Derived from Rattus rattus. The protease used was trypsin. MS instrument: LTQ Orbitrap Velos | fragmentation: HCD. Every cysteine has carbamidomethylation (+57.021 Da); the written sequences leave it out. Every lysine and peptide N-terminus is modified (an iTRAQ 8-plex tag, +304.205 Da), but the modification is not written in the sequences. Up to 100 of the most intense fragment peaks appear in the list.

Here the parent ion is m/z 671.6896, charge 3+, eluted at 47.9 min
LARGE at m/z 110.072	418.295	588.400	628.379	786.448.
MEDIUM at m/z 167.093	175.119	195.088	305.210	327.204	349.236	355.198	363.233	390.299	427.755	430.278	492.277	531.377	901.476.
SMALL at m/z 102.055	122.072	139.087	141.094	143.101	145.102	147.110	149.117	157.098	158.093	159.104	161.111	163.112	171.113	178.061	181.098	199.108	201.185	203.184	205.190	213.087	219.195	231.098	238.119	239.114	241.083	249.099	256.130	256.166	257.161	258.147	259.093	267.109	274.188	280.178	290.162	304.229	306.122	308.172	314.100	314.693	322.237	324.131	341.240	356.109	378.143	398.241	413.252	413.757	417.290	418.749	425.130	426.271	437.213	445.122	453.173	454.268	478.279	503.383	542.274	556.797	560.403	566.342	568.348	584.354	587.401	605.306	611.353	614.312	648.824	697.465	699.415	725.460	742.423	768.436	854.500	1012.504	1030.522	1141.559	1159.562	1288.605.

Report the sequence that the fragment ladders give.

From precursor m/z 671.6896 and charge 3+, the neutral mass comes to 2012.047 Da.

y series (read from the C-terminus; start 19.018, water plus a proton):
y1 175.119: +156.101 = R
y2 274.188: +99.069 = V
y(n) 430.278: +156.090 = a gap consistent with R, or G + V
y(n) 628.379: +198.101 = a gap consistent with P + T
y(n) 699.415: +71.036 = A
y(n) 786.448: +87.033 = S
y(n) 901.476: +115.028 = D
y(n) 1030.522: +129.046 = E
y(n) 1159.562: +129.040 = E
y(n) 1288.605: +129.043 = E
From the last y ion to the intact peptide (MH+): 724.45 = an unread stretch

b ladder from the N-terminus, baseline proton = 1.007:
b1 418.295: +417.288 = L/I with the terminal +304.21
b2 531.377: +113.082 = L/I
b3 588.400: +57.023 = G
b4 725.460: +137.060 = H
b5 854.500: +129.040 = E

Reading, N- to C-terminus: LLGHEEEDSA[gap 198.101][gap 156.090]VR (unresolved stretches are given as masses). I and L are not distinguished.

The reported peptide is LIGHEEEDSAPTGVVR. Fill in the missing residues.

PT accounts for the 198.101 gap (calc. 198.100).
GV accounts for the 156.090 gap (calc. 156.090).
Calculated mass 2012.048 Da; observed 2012.047 Da.

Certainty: very strong, 99%
Peaks accounted for: {"imm. E": 102.055, "imm. H": 110.072, "internal GV": 157.098, "y1-NH3": 158.093, "internal GH-CO": 167.093, "internal IG": 171.113, "y1": 175.119, "internal PT-H2O": 181.098, "internal GH": 195.088, "internal PT": 199.108, "internal EE-CO": 231.098, "internal SAP-H2O": 238.119, "internal HE-CO": 239.114, "internal EE-H2O": 241.083, "internal HE-H2O": 249.099, "internal SAP": 256.130, "internal GVV": 256.166, "y2-NH3": 257.161, "internal TGV": 258.147, "internal EE": 259.093, "internal HE": 267.109, "y2": 274.188, "whole tag": 305.210, "internal GHE-H2O": 306.122, "internal IGH": 308.172, "y6^2": 314.693, "internal GHE": 324.131, "internal PTGV": 355.198, "b4^2": 363.233, "a1": 390.299, "y4-NH3": 413.252, "b1": 418.295, "b5-H2O^2": 418.749, "b5^2": 427.755, "y4": 430.278, "internal IGHE": 437.213, "internal GHEE": 453.173, "internal PTGVV": 454.268, "b6^2": 492.277, "a2": 503.383, "b2": 531.377, "b7^2": 556.797, "a3": 560.403, "b3": 588.400, "b8-H2O^2": 605.306, "y6-NH3": 611.353, "b8^2": 614.312, "y6": 628.379, "b9-H2O^2": 648.824, "a4": 697.465, "y7": 699.415, "b4": 725.460, "y8-H2O": 768.436, "y8": 786.448, "b5": 854.500, "y9": 901.476, "y10-H2O": 1012.504, "y10": 1030.522, "y11-H2O": 1141.559, "y11": 1159.562, "y12": 1288.605}